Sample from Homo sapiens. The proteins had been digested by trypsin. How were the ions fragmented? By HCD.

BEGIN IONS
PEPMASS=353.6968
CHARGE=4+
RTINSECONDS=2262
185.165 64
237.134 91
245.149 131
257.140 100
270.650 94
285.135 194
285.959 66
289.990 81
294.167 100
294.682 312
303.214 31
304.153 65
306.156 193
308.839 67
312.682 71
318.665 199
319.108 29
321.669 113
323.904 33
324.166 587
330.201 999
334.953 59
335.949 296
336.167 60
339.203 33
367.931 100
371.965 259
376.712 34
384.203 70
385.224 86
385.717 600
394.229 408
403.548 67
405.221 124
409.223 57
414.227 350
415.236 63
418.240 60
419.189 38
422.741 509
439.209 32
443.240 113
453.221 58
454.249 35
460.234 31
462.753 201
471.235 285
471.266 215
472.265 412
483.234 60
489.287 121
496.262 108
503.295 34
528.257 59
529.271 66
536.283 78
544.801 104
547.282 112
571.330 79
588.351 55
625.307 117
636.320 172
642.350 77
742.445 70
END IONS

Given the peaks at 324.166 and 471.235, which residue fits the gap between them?
The two peaks differ by 147.069; this matches phenylalanine (F), residue mass 147.068.

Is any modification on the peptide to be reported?
Nope.

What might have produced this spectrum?
  SVHFPGQAVGTRR (prob. 0.99)

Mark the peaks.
{"internal VH": 237.134, "y4++": 245.149, "internal HF-CO": 257.140, "internal HF": 285.135, "y5++": 294.682, "b6-H2O++": 304.153, "b3-H2O": 306.156, "b3": 324.166, "y6++": 330.201, "internal VHF": 384.203, "y7-H2O++": 385.224, "y7-NH3++": 385.717, "y7++": 394.229, "y11+++": 409.223, "y8-NH3++": 414.227, "y3-NH3": 415.236, "y8++": 422.741, "internal HFPG": 439.209, "a4": 443.240, "b4-H2O": 453.221, "y9-NH3++": 462.753, "b4": 471.235, "y9++": 471.266, "y4-NH3": 472.265, "y4": 489.287, "y10-NH3++": 536.283, "y10++": 544.801, "y5-NH3": 571.330, "y5": 588.351, "b6": 625.307}

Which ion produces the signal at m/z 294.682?
m/z 294.682 = y5++; the last 5 residues (VGTRR), charge 2+.

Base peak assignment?
m/z 330.201 = y6++; the last 6 residues (AVGTRR), charge 2+.